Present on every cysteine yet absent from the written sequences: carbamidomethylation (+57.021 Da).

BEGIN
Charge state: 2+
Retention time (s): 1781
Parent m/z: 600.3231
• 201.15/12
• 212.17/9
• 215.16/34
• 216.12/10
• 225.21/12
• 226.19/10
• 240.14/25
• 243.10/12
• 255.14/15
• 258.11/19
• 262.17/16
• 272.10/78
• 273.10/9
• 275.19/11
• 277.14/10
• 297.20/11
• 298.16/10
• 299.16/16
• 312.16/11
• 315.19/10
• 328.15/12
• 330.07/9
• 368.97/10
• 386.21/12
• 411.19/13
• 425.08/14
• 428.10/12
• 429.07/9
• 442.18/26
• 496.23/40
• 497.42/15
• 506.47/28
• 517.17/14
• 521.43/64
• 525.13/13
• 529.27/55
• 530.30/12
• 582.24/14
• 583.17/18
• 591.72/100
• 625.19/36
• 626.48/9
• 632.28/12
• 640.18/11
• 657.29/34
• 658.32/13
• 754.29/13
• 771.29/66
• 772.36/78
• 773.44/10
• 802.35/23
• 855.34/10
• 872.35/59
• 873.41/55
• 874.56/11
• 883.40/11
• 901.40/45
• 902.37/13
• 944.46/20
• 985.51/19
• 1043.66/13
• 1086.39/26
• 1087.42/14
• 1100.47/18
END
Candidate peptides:
#1 VDLTNQSGIPR, 99%
PTMs: none
Formula: C50H86N16O18
Intensity explained: 41%
Bond coverage: 8 of 10
Precursor neutral mass: 1198.632 Da
Order taken from the database: G8-I9, P10-R11
Ions assigned: 591.72: precursor-H2O^2, 272.10: y2, 771.29: y7, 872.35: y8, 529.27: y5, 215.16: b2, 657.29: y6, 442.18: y4, 985.51: y9, 1100.47: y10, 525.13: b5-H2O, 754.29: y7-NH3, 411.19: b4-H2O, 658.32: y6+i, 530.30: y5+i, 386.21: y7^2, 328.15: b3, 855.34: y8-NH3

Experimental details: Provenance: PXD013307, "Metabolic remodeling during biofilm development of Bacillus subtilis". Sample organism: Bacillus subtilis subsp. subtilis NCIB 3610 = ATCC 6051 = DSM 10. The sample: strain: NCIB 3610; material: pellicle biofilm cells; time: 28 h. For digestion, trypsin was used. Fragmentation mode: HCD. Fragment m/z values are accurate only to about 0.5.